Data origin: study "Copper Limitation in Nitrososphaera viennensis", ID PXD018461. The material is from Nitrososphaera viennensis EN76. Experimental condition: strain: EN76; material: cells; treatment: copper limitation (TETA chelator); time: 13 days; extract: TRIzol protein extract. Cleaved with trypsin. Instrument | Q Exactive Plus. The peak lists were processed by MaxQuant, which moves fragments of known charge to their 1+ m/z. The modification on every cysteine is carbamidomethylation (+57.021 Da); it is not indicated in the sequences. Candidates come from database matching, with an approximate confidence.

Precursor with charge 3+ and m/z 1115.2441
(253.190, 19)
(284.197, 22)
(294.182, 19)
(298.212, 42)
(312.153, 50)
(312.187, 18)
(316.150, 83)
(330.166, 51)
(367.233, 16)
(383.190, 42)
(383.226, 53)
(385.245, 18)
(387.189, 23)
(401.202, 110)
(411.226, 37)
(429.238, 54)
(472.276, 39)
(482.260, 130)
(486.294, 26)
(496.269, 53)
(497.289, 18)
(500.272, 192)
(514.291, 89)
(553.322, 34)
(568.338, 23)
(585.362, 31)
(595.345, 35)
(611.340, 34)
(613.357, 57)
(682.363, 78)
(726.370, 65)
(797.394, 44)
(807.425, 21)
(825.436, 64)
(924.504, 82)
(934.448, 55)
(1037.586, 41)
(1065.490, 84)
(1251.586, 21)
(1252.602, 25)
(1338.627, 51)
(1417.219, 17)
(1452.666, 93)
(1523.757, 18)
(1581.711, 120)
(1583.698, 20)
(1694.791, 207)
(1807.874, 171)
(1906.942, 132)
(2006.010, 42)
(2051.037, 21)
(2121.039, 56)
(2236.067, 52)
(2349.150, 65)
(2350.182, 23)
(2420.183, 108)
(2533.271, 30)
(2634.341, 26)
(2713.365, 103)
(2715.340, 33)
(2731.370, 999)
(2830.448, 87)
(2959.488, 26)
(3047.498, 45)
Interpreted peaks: {"y5+": 553.322, "y6+ +E": 682.363, "y7+ +D": 797.394, "y8+ +H": 934.448, "y9+ +M": 1065.490, "y11+ +SV": 1251.586, "y12+ +S": 1338.627, "y13+ +N": 1452.666, "y14+ +E": 1581.711, "y15+ +L": 1694.791, "y16+ +I": 1807.874, "y17+ +V": 1906.942, "y18+ +V": 2006.010, "y19+ +D": 2121.039, "y20+ +D": 2236.067, "y21+ +I": 2349.150, "y22+ +A": 2420.183, "y23+ +L": 2533.271, "y24+ +T": 2634.341, "y25+ +P": 2731.370, "y26+ +V": 2830.448, "y27+ +E": 2959.488, "y28++ +S": 1523.757, "b3+ +LAI": 298.212, "b4+ +S": 385.245, "b5+ +E": 514.291, "b6+ +V": 613.357, "y25-H2O+": 2713.365, "b4-H2O+": 367.233, "b6-H2O+": 595.345, "a5+": 486.294, "a6+": 585.362, "SEV internal": 316.150, "ISE internal": 330.166, "PTLA internal": 383.226, "AISE internal": 401.202, "PTLAID internal": 611.340}
Best hit: LAISEVPTLAIDDVVILENSSVMHDEAVAHR
Match probability: 99%
Theoretical neutral mass: 3342.7130 Da | Error: -0.7 ppm | Explained intensity: 74% | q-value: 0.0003 | Measured neutral mass: 3342.710 Da | Order not fixed by the main ion series: L1-I3, S21-V22, A27-R31